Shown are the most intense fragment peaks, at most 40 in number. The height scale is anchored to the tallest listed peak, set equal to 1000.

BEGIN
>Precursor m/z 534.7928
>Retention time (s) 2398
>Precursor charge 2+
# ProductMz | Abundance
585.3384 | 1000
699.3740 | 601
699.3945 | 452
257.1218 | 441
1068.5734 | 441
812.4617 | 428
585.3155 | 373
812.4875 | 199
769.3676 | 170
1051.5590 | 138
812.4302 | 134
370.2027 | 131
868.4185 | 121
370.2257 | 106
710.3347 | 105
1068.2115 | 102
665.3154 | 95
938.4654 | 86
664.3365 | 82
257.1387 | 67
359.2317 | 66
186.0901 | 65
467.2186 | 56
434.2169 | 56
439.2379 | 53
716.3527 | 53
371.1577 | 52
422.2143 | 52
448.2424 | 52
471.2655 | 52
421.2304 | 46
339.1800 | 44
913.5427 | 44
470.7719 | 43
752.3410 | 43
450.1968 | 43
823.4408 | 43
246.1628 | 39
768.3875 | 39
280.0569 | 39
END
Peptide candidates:
* AGQINPELAR [99%]
Elemental formula: C45H77N15O15
Precursor error: -1.2 ppm
Cleavages seen: 6 of 9
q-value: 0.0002
Observed mass: 1067.571 Da
Marked peaks: b3 at 257.12, b4 at 370.20, b5-NH3 at 467.22, y8 2+ at 470.77, y4-NH3 at 471.27, y5 at 585.34, y6 at 699.37, b7 at 710.33, y7 at 812.46, b8 at 823.44, precursor at 1068.57

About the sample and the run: Biological source: Fasciola hepatica. Recorded for this sample: material: extracellular vesicles from excretory-secretory products; time: adult stage, 5 h culture; extract: gravity flow dialysis isolation. Protease for the digest: trypsin.